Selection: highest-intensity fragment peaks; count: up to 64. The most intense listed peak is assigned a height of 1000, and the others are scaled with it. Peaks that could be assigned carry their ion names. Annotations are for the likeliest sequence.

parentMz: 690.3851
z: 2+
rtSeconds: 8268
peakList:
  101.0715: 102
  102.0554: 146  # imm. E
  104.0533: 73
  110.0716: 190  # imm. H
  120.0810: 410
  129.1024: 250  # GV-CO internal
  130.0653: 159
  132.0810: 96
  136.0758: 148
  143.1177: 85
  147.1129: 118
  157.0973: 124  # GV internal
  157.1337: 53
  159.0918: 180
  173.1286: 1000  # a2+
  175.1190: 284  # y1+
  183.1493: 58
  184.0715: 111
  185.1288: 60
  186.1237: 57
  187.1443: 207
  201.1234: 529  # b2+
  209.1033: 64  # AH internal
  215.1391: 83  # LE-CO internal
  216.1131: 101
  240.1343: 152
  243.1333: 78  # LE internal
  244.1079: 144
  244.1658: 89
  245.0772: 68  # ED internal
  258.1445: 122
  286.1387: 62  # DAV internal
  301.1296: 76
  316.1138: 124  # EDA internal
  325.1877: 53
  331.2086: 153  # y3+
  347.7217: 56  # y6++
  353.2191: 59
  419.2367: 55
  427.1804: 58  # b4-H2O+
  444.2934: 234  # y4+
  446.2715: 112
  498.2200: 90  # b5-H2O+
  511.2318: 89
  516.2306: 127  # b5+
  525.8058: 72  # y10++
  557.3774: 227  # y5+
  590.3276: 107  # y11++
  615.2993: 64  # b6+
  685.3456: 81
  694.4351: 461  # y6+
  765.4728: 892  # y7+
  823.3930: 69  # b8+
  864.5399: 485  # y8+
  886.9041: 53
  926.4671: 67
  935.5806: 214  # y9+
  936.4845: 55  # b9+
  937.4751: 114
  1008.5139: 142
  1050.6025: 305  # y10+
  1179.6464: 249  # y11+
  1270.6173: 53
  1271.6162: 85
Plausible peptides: {"SLEDAVAHILGVR": 0.99}
Chemical formula: C60H102N18O19 | Mass error: -0.9 ppm | Backbone bonds with an ion: 10 of 12 | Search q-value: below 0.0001

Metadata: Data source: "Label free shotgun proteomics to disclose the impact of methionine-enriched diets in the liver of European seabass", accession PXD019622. The sample was obtained from Dicentrarchus labrax. The sample: material: liver; time: 85 days of feeding. The protein sample was treated with trypsin for digestion. Mass spectrometer used: Q Exactive.